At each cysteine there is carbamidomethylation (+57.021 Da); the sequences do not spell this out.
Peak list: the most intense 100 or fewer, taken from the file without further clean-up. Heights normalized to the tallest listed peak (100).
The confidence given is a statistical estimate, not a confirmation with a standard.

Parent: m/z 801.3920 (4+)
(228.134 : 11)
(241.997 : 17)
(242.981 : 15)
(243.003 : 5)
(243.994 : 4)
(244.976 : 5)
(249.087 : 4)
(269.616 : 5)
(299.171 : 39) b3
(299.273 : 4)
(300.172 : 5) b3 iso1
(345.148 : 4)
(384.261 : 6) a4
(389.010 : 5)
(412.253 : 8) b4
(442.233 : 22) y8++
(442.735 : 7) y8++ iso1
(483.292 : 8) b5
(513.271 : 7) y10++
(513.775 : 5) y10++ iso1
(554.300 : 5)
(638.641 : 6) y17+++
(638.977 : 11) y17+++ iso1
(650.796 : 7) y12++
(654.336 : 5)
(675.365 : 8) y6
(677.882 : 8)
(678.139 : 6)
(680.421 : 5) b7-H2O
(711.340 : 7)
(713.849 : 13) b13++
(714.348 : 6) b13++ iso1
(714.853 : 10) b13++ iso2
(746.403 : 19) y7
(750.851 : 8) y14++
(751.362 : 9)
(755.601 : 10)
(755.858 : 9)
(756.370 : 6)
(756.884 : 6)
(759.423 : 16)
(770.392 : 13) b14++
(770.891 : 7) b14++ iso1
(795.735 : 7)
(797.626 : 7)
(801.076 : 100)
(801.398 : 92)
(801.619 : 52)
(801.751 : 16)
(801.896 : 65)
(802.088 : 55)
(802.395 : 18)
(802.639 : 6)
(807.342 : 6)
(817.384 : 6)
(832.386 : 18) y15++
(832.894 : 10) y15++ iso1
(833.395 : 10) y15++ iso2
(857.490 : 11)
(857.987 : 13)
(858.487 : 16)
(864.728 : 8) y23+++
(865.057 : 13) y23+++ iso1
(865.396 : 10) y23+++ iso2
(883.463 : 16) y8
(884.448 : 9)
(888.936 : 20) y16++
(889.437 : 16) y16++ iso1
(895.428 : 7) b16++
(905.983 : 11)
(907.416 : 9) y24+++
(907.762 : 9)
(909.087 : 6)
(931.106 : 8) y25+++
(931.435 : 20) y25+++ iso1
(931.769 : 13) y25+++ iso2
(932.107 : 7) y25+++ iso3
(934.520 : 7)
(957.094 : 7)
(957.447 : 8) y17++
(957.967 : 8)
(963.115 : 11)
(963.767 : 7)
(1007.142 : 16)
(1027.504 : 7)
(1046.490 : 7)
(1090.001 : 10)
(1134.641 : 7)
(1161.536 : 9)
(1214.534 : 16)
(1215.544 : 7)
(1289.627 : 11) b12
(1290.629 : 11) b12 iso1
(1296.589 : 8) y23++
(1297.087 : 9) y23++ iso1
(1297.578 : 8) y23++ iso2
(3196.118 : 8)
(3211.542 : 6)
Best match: AINLAKSEMEMAHLYSLCDAAHAQTEVAK - 99%
Modified residues: only the fixed ones
Precursor error: +4.1 ppm
Explained intensity: 37%
Bonds covered: 14 of 28
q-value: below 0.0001
Observed mass: 3201.539 Da
Stretches of unproven order: A1-N3, S7-A12, C18-D19, Q24-K29

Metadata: The study's record names Homo sapiens and Mus musculus. For digestion, trypsin was used. Spectra from Q Exactive.